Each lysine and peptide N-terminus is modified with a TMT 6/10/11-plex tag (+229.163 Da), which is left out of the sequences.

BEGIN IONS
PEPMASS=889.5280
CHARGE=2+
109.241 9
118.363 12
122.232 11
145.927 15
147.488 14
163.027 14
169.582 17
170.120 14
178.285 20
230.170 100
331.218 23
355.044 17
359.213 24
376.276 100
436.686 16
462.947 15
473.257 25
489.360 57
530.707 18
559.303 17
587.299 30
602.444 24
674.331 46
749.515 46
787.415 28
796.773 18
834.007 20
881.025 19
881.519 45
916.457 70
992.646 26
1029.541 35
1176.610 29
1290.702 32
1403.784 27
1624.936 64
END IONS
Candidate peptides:
- ENNSLEIFLIK, probability 99%
Modified residues: only the fixed ones
Chemical formula: C76[13C]8H138N16[15N]2O23
Precursor mass error: +1.3 ppm
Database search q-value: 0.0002
Residues the ladder does not order: none
Ions assigned:
y1: 376.276
cleaved tag: 230.170
b6: 916.457
y2: 489.360
y4: 749.515
b4: 674.331
b7: 1029.541
b3: 587.299
b8: 1176.610
b5: 787.415
b2: 473.257
b1: 359.213
y3: 602.444
a1: 331.218
a3: 559.303

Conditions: This one is from Canis lupus familiaris. The sample: strain: MDCK-II. The proteins were cleaved with trypsin. Data were collected on Orbitrap Fusion Lumos.